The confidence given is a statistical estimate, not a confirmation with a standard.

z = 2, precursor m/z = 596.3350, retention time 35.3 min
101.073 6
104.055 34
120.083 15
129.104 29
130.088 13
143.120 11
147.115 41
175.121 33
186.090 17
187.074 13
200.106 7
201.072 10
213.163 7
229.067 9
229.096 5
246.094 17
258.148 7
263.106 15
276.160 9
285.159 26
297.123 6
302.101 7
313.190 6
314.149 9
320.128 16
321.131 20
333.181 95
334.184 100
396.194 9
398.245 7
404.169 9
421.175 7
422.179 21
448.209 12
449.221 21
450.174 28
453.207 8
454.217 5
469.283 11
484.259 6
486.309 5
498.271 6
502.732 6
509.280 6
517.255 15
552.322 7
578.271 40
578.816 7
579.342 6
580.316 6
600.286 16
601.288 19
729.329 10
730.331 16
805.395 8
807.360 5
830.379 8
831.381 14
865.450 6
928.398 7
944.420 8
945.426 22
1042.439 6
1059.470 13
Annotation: 175.121 = y1 +R | 865.450 = y7 | 805.395 = b7 | 509.280 = b9(2+) +IV | 143.120 = a2
Interpretation: GIRYEGEIVR, probability 90%
Molecular formula: C52H86N16O16 | Precursor error: +12.3 ppm | Intensity explained: 6% | Backbone bonds with an ion: 3 of 9 | Stretches of unproven order: G1-R3, Y4-E7, I8-V9

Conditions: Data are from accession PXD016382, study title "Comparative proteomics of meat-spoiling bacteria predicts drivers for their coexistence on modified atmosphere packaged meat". The sample: material: bacterial cells; medium: meat simulation medium; time: exponential growth phase. Proteolysis: trypsin. Acquisition: HCD on Q Exactive HF-X.